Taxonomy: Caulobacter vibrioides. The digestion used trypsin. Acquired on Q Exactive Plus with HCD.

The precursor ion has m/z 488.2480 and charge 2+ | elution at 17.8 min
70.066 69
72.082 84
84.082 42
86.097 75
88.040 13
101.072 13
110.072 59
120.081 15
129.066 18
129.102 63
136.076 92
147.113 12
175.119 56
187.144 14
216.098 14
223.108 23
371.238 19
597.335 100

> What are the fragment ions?
597.335 -> y5; 136.076 -> imm Y; 72.082 -> imm V; 70.066 -> imm P; 175.119 -> y1; 371.238 -> y3; 129.066 -> b2; 216.098 -> b3; 101.072 -> a2

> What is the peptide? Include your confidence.
GASYPEPVR (firm)

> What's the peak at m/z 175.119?
That peak, m/z 175.119, is y1: the last residue (R), charge 1+.

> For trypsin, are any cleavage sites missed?
Count: 0.

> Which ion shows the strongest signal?
That peak, m/z 597.335, is y5: the last 5 residues (PEPVR), charge 1+.